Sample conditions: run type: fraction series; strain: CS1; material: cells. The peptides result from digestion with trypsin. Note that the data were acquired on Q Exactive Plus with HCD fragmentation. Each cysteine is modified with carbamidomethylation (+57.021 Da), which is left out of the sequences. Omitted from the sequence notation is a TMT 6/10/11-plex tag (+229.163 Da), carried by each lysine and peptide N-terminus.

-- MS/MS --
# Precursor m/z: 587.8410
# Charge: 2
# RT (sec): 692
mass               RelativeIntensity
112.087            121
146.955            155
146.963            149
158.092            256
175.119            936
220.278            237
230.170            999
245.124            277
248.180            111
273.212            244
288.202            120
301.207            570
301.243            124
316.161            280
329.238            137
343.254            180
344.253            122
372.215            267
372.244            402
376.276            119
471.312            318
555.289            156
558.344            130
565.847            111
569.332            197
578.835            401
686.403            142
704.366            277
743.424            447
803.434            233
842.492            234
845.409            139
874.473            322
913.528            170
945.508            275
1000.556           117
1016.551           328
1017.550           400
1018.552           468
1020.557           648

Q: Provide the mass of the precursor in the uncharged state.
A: In daltons, 1173.667, from (m/z − 1.00728) × 2.

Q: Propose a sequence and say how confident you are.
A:
#1 AAVSQGVASR	99%

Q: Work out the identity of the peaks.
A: y1 175.119 | y7 704.366 | y8 803.434 | y9 874.473 | b1 301.207 | b2 372.244 | b3 471.312 | b4 558.344 | b5 686.403 | b6 743.424 | b7 842.492 | b8 913.528 | b9 1000.556 | y1-NH3 158.092 | y2-NH3 245.124 | y3-NH3 316.161 | a1 273.212 | a2 344.253 | precursor-H2O 2+ 578.835 | imm(R-NH3) 112.087 | intact tag 230.170

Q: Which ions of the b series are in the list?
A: b1, b2, b3, b4, b5, b6, b7, b8 and b9.

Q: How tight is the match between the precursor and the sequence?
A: The m/z calculates to 587.8407, so the error is +0.5 ppm.